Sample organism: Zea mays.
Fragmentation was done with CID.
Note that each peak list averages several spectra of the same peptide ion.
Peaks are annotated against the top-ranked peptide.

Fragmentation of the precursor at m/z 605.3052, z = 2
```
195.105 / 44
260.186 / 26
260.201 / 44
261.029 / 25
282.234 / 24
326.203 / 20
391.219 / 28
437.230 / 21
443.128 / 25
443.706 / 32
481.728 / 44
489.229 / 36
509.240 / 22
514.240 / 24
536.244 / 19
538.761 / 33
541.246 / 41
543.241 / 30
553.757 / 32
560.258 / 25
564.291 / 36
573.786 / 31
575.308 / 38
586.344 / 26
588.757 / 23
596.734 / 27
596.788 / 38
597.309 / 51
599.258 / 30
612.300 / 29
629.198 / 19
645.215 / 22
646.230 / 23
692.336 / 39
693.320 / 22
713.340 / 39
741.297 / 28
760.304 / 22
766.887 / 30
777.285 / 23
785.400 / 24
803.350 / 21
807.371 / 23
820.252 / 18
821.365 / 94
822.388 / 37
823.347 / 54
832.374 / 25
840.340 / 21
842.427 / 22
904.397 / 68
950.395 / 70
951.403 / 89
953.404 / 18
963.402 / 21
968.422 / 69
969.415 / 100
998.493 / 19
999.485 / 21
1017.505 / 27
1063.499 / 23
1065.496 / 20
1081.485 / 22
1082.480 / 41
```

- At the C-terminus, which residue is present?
  Lysine, i.e. K.

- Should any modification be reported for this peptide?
  Yes. Modification entry: oxidation on M3.

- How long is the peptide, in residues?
  Peptide length = 10 residues.

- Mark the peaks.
  260.201	y2
541.246	y9 2+
596.788	precursor-NH3 2+
692.336	y6
803.350	b7-H2O
821.365	b7
950.395	b8
951.403	y8-NH3
968.422	y8
999.485	b9-CH4SO
1017.505	y9-CH4SO
1063.499	b9
1081.485	y9

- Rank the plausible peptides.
  KLM[Oxidation]ESTDEIK
Confidence: 99%

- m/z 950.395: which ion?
  The signal at m/z 950.395 is annotated b8: the first 8 residues (KLMESTDE), charge 1+.

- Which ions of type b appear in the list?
  b7, b8 and b9.

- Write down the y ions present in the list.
  y2, y6, y8 and y9.